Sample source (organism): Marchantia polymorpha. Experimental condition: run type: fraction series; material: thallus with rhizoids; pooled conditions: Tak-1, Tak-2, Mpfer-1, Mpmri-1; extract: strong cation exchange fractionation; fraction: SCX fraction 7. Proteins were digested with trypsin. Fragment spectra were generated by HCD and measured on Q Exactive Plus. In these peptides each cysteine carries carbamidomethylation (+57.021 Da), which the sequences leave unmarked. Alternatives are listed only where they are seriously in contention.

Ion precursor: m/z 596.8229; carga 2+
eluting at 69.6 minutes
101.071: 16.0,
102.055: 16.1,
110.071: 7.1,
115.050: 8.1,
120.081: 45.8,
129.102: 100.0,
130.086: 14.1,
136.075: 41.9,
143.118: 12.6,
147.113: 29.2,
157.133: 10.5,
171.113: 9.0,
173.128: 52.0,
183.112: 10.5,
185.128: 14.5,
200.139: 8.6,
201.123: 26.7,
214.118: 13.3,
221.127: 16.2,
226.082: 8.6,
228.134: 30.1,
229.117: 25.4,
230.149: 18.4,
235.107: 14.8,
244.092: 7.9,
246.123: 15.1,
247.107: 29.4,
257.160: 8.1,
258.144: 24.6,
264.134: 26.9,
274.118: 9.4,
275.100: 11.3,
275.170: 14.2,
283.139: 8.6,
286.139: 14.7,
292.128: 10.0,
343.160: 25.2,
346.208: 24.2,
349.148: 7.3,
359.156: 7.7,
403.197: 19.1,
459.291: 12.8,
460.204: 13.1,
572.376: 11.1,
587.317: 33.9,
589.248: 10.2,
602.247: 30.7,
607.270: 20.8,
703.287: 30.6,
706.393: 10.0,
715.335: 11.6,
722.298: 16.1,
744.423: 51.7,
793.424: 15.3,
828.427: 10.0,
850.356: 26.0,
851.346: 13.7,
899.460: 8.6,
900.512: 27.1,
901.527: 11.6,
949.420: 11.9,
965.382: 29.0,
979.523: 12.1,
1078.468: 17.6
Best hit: QYGVGDILAQK at M+1, probability 90%
PTMs: none
Formula: C53H86N14O17
Intensity explained: 43%
Bonds covered: 8 of 10
Precursor neutral mass: 1191.631 Da (M+1 peak)
Residues whose order the peaks leave open: Q1-Y2, G5-D6
Assigned peaks:
ion	m/z
y1	147.113
y2	275.170
y3	346.208
y4	459.291
y5	572.376
y7	744.423
y9	900.512
b2	292.128
b3	349.148
y1-H2O	129.102
y1-NH3	130.086
y2-H2O	257.160
y2-NH3	258.144
b2-H2O	274.118
b2-NH3	275.100
b7-H2O	715.335
b8-H2O	828.427
b9-H2O	899.460
a1	101.071
a2	264.134
prec-H2O²⁺	587.317
GVG internal	214.118
GDI internal	286.139
immonium Y	136.075